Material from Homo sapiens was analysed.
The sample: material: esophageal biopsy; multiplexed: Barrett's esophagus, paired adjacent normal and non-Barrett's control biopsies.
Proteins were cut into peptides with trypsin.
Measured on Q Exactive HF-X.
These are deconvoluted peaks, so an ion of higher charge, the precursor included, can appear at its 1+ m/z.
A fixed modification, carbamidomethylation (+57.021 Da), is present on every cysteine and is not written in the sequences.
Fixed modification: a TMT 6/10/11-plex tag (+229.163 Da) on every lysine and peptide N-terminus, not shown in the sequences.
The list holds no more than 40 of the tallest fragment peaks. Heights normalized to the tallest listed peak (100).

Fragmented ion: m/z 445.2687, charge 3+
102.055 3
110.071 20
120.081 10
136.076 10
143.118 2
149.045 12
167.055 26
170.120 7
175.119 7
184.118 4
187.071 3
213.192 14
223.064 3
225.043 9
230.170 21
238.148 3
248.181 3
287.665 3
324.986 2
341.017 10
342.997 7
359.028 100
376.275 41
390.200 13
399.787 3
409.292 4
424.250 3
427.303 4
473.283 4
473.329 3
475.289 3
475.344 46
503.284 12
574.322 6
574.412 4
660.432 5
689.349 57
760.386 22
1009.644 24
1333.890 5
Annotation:
376.275 → y1
475.344 → y2
574.412 → y3
390.200 → b1
503.284 → b2
574.322 → b3
689.349 → b4
760.386 → b5
475.289 → a2
230.170 → tag ion
Call: CLADAVVK
Confidence in the match: 0.99
Also possible: none close
Modifications: only the fixed ones
Molecular formula: C53[13C]8H106N12[15N]2O16S
Monoisotopic mass: 1332.7841 Da
Precursor error: +0.1 ppm
Backbone bonds with an ion: 7 of 7
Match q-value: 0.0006
Protein match: MICOS complex subunit MIC10 (MICOS10, Q5TGZ0)
Location: 13-20
Protein's organism: Homo sapiens
Residues whose order the peaks leave open: none